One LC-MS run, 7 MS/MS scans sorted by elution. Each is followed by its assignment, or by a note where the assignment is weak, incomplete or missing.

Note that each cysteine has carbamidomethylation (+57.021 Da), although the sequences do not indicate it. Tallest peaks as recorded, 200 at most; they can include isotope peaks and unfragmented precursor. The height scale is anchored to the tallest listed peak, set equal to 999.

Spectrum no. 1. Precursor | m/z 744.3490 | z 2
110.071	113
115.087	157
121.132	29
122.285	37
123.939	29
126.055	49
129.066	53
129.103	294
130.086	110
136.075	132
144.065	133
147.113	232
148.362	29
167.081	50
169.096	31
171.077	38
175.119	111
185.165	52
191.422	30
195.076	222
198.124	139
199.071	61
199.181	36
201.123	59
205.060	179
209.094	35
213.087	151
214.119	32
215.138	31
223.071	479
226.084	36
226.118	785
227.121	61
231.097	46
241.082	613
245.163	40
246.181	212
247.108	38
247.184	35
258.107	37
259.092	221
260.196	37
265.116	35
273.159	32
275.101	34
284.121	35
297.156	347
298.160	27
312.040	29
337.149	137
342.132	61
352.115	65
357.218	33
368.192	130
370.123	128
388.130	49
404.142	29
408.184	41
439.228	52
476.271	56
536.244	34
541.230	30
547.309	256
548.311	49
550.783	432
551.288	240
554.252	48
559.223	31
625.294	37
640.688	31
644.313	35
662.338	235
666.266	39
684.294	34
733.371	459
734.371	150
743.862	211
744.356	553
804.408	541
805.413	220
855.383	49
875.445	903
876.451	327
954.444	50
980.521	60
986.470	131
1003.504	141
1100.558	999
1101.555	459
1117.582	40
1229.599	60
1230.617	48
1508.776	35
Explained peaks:
147.11 y1 +K
246.18 y2 +V
476.27 y4 +TE
547.31 y5 +A
662.34 y6 +D
733.37 y7 +A
804.41 y8 +A
875.45 y9 +A
1003.50 y10 +Q
1100.56 y11 +P
550.78 y11^2
1229.60 y12 +E
259.09 b2 +(ac)-ES
129.10 y1-18
130.09 y1-17
986.47 y10-17
241.08 b2-18
370.12 b3-18
666.27 b6-18
144.07 a1
231.10 a2
198.12 PQ-28 internal
214.12 AAA internal
226.12 PQ internal
258.11 AAD internal
297.16 PQA internal
368.19 PQAA internal
439.23 PQAAA internal
227.12 PQ internal M+1
247.18 y2 M+1
298.16 PQA internal M+1
548.31 y5 M+1
551.29 y11^2 M+1
734.37 y7 M+1
805.41 y8 M+1
876.45 y9 M+1
1101.56 y11 M+1
Leading candidate: (ac)-ESEPQAAADATEVK
Certainty: likely, 80%
Next best: none
Neutral mass: 1486.683 Da

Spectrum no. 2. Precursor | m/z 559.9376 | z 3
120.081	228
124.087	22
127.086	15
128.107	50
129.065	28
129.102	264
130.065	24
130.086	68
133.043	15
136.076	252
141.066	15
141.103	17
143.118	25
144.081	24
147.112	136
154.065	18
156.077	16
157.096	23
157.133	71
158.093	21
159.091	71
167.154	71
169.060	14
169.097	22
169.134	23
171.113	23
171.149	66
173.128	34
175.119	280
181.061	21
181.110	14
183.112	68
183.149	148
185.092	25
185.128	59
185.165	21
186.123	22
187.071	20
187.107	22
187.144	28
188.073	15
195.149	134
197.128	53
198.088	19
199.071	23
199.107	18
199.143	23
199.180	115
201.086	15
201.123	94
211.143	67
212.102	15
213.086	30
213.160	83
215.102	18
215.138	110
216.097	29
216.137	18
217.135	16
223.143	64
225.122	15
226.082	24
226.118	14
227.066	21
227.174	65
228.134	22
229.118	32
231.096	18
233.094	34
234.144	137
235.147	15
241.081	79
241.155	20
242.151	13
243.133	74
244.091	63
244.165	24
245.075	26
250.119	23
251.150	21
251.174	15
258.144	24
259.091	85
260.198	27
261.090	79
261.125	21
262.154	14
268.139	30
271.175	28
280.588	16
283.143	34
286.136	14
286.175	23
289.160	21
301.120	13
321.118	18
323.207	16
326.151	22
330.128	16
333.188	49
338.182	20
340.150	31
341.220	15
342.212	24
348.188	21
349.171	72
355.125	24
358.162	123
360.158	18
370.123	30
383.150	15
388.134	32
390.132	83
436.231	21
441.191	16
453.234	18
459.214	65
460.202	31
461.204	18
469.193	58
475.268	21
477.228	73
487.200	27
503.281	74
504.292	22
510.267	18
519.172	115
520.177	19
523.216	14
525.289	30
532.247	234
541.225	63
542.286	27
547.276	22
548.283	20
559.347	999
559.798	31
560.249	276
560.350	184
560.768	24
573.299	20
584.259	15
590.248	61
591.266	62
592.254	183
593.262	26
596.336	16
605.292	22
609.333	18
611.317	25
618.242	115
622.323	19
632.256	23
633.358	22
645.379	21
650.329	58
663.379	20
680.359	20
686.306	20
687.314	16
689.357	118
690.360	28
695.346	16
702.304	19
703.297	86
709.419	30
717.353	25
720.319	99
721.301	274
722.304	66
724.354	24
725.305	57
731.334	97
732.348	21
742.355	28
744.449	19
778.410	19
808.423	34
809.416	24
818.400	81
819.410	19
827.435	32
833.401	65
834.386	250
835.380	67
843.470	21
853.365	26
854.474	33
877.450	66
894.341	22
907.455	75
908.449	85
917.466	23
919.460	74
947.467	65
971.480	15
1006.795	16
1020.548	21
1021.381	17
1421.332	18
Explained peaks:
147.11 y1 +K
234.14 y2 +S
349.17 y3 +N(deam)
477.23 y4 +Q
592.25 y5 +D
721.30 y6 +E
834.39 y7 +L
947.47 y8 +L
261.09 b2 +ME
390.13 b3 +E
519.17 b4 +E
618.24 b5 +V
731.33 b6 +L
129.10 y1-18
130.09 y1-17
216.14 y2-18
459.21 y4-18
460.20 y4-17
233.09 a2
590.25 a5
340.15 EEV-18 internal
358.16 EEV internal
370.12 EEE-18 internal
388.13 EEE internal
487.20 EEEV internal
235.15 y2 M+1
461.20 y4-17 M+1
520.18 b4 M+1
593.26 y5 M+1
722.30 y6 M+1
Leading candidate: MEEEVLLLEDQN(deam)SK
Certainty: near certain, 98%
Next best: none
Precursor mass error: +5.6 ppm; Bonds covered: 12 of 13; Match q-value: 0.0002; Neutral mass: 1676.791 Da; Order taken from the database: M1-E2

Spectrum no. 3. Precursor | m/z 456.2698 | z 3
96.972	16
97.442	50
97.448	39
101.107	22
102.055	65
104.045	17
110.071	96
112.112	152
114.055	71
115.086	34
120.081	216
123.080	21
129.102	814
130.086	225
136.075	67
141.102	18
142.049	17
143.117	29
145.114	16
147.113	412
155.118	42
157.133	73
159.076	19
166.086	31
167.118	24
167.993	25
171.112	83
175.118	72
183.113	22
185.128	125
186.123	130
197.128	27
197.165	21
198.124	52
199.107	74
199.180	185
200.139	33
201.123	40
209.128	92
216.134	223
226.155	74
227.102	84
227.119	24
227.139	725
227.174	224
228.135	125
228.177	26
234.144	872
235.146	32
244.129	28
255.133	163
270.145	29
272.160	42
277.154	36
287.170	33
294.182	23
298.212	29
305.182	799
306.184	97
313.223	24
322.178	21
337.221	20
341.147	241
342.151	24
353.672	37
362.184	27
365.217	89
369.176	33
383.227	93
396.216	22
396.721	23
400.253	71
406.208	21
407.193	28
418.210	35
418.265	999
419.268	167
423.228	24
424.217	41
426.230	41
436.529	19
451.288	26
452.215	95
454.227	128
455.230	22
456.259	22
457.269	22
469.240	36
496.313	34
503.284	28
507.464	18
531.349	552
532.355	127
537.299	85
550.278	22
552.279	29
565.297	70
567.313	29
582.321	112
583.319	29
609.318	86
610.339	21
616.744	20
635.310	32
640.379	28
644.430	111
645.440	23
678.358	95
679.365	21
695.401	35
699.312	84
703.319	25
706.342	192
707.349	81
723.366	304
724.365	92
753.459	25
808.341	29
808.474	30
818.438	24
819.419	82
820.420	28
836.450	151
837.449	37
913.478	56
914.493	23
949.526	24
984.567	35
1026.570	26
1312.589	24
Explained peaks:
147.11 y1 +K
234.14 y2 +S
305.18 y3 +A
418.27 y4 +L
531.35 y5 +L
644.43 y6 +L
984.57 y9 +PEN
142.05 b1 +(+26)-D
255.13 b2 +L
383.23 b3 +K
609.32 b5 +PE
723.37 b6 +N
362.18 b6^2
836.45 b7 +L
949.53 b8 +L
129.10 y1-18
130.09 y1-17
216.13 y2-18
287.17 y3-18
400.25 y4-18
201.12 y4-17^2
365.22 b3-18
183.11 b3-18^2
706.34 b6-17
353.67 b6-17^2
818.44 b7-18
819.42 b7-17
114.06 a1
227.14 a2
157.13 LA-28 internal
159.08 AS internal
185.13 LA internal
199.11 PE-28 internal
199.18 LL-28 internal
200.14 NL-28 internal
226.16 KP internal
227.10 PE internal
227.17 LL internal
228.14 NL internal
272.16 LAS internal
298.21 LLA internal
341.15 PEN internal
454.23 PENL internal
469.24 KPEN internal
567.31 PENLL internal
101.11 K immonium
102.06 E immonium
228.18 LL internal M+1
235.15 y2 M+1
306.18 y3 M+1
342.15 PEN internal M+1
419.27 y4 M+1
455.23 PENL internal M+1
532.36 y5 M+1
707.35 b6-17 M+1
724.37 b6 M+1
820.42 b7-17 M+1
837.45 b7 M+1
Leading candidate: (+26)-DLKPENLLLASK
Certainty: likely, 75%
Next best: none
Neutral mass: 1365.788 Da

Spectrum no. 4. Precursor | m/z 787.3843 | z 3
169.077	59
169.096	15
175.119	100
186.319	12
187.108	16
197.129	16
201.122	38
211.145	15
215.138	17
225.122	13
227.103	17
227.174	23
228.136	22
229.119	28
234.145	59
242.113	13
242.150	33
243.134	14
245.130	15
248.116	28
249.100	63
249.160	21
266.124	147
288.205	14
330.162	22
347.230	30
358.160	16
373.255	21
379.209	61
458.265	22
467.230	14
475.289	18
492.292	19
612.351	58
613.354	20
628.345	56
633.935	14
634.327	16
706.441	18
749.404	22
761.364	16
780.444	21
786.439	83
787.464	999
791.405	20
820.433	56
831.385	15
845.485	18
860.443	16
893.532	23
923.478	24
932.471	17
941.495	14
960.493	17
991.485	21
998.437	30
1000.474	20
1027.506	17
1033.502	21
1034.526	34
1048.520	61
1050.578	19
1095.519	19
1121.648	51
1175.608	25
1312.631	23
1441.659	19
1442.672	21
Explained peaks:
234.15 y2 +SK
347.23 y3 +L
475.29 y4 +Q
612.35 y5 +H
941.50 y8 +ETV
1175.61 y10 +YA
1312.63 y11 +D(na)
1441.66 y12 +E
991.49 y17^2
266.12 b2 +HQ
379.21 b3 +I
492.29 b4 +L
749.40 b6 +EQ
820.43 b7 +A
458.27 y4-17
923.48 y8-18
248.12 b2-18
249.10 b2-17
613.35 y5 M+1
1442.67 y12 M+1
Leading candidate: HQILEQAVEDYAETVHQLSK + a sodium ion in place of a proton (+21.982 Da) (site open)
Certainty: very likely, 90%
Next best: none
Neutral mass: 2359.131 Da

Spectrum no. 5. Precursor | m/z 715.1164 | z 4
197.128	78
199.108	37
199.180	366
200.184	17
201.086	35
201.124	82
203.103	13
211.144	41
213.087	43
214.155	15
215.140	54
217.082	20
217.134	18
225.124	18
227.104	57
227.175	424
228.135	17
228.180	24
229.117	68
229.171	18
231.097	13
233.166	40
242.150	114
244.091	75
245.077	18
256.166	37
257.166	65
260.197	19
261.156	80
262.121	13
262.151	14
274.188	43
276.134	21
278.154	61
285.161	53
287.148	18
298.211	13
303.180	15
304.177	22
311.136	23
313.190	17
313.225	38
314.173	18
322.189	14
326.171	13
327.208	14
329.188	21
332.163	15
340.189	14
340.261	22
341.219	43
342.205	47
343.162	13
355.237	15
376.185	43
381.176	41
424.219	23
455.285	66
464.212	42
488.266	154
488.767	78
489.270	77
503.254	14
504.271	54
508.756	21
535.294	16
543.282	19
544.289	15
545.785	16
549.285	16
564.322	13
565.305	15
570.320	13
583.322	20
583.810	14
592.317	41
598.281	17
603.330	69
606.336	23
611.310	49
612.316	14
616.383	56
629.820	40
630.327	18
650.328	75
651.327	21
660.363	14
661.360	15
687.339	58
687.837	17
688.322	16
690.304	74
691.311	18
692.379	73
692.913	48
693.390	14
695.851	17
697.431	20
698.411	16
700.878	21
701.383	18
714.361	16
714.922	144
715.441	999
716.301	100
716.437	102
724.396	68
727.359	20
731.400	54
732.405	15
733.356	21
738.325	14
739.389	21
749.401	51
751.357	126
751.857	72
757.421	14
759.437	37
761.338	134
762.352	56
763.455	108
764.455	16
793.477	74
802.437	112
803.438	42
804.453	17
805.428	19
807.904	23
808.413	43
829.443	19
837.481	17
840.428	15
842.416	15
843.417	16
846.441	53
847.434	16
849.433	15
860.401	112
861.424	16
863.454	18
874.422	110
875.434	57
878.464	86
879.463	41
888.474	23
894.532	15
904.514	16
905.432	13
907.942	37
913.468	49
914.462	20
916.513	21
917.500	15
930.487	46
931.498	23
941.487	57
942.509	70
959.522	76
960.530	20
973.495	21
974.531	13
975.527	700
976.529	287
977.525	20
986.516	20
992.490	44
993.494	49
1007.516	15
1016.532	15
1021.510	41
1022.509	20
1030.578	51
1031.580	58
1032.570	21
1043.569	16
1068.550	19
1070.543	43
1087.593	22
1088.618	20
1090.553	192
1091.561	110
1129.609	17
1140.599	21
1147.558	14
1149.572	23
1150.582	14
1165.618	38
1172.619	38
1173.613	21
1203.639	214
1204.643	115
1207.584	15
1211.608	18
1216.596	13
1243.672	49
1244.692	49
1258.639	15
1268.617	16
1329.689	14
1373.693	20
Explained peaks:
260.20 y2 +LK
504.27 y4 +DE
603.33 y5 +V
731.40 y6 +Q
802.44 y7 +A
930.49 y8 +Q
1043.57 y9 +L
1172.62 y10 +E
1243.67 y11 +A
257.17 b4^2
508.76 b9^2
1129.61 b10 +L
565.31 b10^2
1258.64 b11 +Q(deam)
629.82 b11^2
687.34 b12^2 +D
751.36 b13^2 +Q
807.90 b14^2 +I
843.42 b15^2 +A
907.94 b16^2 +E
913.47 y8-17
630.33 b11^2 M+1
687.84 b12^2 M+1
732.41 y6 M+1
751.86 b13^2 M+1
803.44 y7 M+1
808.41 b14^2 M+1
931.50 y8 M+1
1173.61 y10 M+1
Leading candidate: RKLDGETTDLQ(deam)DQIAELQAQVDELK
Certainty: very likely, 85%
Next best: none
Precursor mass error: +0.4 ppm; Bonds covered: 15 of 24; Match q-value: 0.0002; Neutral mass: 2856.436 Da; Order taken from the database: R1-D4, G5-D9, D22-E23, L24-K25

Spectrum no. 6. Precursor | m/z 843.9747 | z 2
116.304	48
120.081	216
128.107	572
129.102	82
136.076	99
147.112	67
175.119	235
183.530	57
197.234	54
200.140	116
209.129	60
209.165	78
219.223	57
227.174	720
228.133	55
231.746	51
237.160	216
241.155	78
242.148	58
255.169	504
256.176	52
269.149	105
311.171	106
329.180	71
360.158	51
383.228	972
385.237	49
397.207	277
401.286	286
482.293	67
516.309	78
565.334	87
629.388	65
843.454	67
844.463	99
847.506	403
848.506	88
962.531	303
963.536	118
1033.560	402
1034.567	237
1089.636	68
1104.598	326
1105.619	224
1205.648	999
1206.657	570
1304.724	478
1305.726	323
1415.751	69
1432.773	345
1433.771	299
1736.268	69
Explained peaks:
175.12 y1 +R
401.29 y3 +LI
516.31 y4 +D
629.39 y5 +L
847.51 y7 +AF
962.53 y8 +D
1033.56 y9 +A
1104.60 y10 +A
1205.65 y11 +T
1304.72 y12 +V
1432.77 y13 +Q
255.17 b2 +(ac)-IV
383.23 b3 +Q
482.29 b4 +V
1415.75 y13-17
237.16 b2-18
565.33 b5-18
128.11 a1
227.17 a2
200.14 VQ-28 internal
228.13 VQ internal
311.17 QVT-18 internal
329.18 QVT internal
120.08 F immonium
848.51 y7 M+1
963.54 y8 M+1
1034.57 y9 M+1
1206.66 y11 M+1
1305.73 y12 M+1
1433.77 y13 M+1
Leading candidate: (ac)-IVQVTAADAFLDLIR
Certainty: likely, 75%
Next best: none
Neutral mass: 1685.935 Da

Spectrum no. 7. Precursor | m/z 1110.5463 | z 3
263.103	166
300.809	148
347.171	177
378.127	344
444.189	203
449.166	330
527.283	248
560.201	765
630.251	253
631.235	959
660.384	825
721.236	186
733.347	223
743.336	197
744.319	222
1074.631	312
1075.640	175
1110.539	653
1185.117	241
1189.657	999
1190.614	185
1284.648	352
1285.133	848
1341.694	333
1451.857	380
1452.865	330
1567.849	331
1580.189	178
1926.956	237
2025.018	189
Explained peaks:
660.38 y5
1074.63 y9
1189.66 y10 +D
1567.85 y13 +SYK
1926.96 y16 +N(deam)ED
1185.12 y20^2
1285.13 y22^2 +AE
1341.69 y23^2 +I
347.17 b3 +QAF
444.19 b4-18
560.20 b5-17
630.25 b6-18
631.24 b6-17
743.34 b7-18
744.32 b7-17
1110.54 prec^3
263.10 FD internal
378.13 FDD internal
449.17 AFDD internal
1075.64 y9 M+1
Leading candidate: QAFDDAIAELDTLN(deam)EDSYKDSTLIMQLLR
Certainty: toss-up, 60%
Next best: QAFDDAIAELDTLNEDSYKDSTLIMQLLR picked at isotope +1 - long shot, 25%
Deamidation and a 13C precursor both add about 1 Da.
Neutral mass: 3328.617 Da

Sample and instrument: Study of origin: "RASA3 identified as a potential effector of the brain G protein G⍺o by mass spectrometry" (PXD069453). The sample originates from Mus musculus. The study asks whether activated Gαo directly binds effector proteins in the brain. Gαo complexes were immunopurified from mouse brain lysates pretreated with GDP or GTPγS, with control IgG immunoprecipitations as negative controls, in triplicate, and analysed by LC-MS/MS to find proteins enriched with active Gαo. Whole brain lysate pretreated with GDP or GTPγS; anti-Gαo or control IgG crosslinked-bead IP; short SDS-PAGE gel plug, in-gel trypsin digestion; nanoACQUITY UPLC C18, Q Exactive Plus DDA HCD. Experimental condition: material: whole brain lysate immunoprecipitate; treatment: anti-Gαo IP, GTPγS; dose: 100 µM nucleotide; extract: gel plug in-gel tryptic digest. Enzyme: trypsin. Acquired on Q Exactive Plus with HCD.